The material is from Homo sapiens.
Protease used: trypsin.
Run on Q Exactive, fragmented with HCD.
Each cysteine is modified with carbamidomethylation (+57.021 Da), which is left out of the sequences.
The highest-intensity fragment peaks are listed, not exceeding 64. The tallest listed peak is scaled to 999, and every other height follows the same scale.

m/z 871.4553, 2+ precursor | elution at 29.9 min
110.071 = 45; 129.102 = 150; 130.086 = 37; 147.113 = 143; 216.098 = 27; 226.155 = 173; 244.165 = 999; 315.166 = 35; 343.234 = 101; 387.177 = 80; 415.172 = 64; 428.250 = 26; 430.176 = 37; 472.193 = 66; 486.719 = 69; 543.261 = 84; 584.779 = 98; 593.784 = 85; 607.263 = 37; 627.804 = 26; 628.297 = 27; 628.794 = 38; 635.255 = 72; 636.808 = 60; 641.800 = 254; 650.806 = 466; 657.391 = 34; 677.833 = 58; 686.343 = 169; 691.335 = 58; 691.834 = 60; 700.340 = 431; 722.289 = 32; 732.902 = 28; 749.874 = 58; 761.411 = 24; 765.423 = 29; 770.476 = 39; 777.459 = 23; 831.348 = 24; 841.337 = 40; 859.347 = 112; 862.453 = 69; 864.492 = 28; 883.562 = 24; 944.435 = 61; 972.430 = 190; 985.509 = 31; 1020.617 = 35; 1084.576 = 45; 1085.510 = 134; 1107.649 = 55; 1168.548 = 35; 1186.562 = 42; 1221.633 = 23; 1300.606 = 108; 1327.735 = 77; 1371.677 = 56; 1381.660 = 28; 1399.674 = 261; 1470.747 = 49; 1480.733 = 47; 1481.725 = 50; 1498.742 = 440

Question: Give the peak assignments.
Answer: 147.113 y1, 244.165 y2, 343.234 y3, 657.391 y6, 770.476 y7, 883.562 y8, 1020.617 y9, 1107.649 y10, 1327.735 y12, 732.902 y13++, 761.411 y14++, 415.172 b4, 472.193 b5, 635.255 b6, 722.289 b7, 859.347 b8, 430.176 b8++, 972.430 b9, 486.719 b9++, 1085.510 b10, 543.261 b10++, 1186.562 b11, 593.784 b11++, 1300.606 b12, 650.806 b12++, 1399.674 b13, 700.340 b13++, 1498.742 b14, 749.874 b14++, 129.102 y1-H2O, 130.086 y1-NH3, 226.155 y2-H2O, 841.337 b8-H2O, 1168.548 b11-H2O, 584.779 b11-H2O++, 641.800 b12-H2O++, 1381.660 b13-H2O, 691.335 b13-H2O++, 691.834 b13-NH3++, 1480.733 b14-H2O, 1481.725 b14-NH3, 387.177 a4, 607.263 a6, 831.348 a8, 944.435 a9, 1371.677 a13, 1470.747 a14, 862.453 precursor-H2O++, 216.098 int TN, 315.166 int TNV, 428.250 int LTNV, 110.071 H immonium

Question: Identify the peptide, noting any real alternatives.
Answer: YGGHGYSHILTNVVPK
Posterior probability: 99%

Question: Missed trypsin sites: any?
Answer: No missed sites.

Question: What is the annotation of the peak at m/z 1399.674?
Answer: The peak at m/z 1399.674 comes from b13, that is, the first 13 residues (YGGHGYSHILTNV), charge 1+.

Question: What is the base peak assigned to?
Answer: Ion: y2. m/z: 244.165. Corresponds to the last 2 residues (PK), charge 1+.

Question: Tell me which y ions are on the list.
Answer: y1, y2, y3, y6, y7, y8, y9, y10, y12, y13 and y14.